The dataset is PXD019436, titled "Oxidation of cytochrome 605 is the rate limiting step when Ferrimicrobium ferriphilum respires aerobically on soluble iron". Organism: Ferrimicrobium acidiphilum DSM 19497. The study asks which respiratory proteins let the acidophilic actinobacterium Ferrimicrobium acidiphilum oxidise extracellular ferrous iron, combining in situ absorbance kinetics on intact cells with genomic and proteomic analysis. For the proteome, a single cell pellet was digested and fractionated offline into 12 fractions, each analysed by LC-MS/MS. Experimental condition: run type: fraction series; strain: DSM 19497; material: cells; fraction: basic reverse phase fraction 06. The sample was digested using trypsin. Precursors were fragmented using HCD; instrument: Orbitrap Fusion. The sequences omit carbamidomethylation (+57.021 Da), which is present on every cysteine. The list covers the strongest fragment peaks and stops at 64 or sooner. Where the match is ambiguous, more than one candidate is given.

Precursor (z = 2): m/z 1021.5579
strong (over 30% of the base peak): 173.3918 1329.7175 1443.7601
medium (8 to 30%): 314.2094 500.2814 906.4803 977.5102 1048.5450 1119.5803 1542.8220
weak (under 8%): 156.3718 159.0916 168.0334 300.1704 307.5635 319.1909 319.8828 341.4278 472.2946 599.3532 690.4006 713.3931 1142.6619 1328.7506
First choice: SILWVNPLAAATDYAPLAR (confidence 0.99)
Chemical formula: C95H148N24O26; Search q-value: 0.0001
Ions assigned: {"159.0916": "imm. W", "300.1704": "int LW", "314.2094": "b3", "472.2946": "a4", "500.2814": "b4", "599.3532": "b5", "690.4006": "y6", "713.3931": "b6", "906.4803": "y8", "977.5102": "y9", "1048.5450": "y10", "1119.5803": "y11", "1329.7175": "y13", "1443.7601": "y14", "1542.8220": "y15"}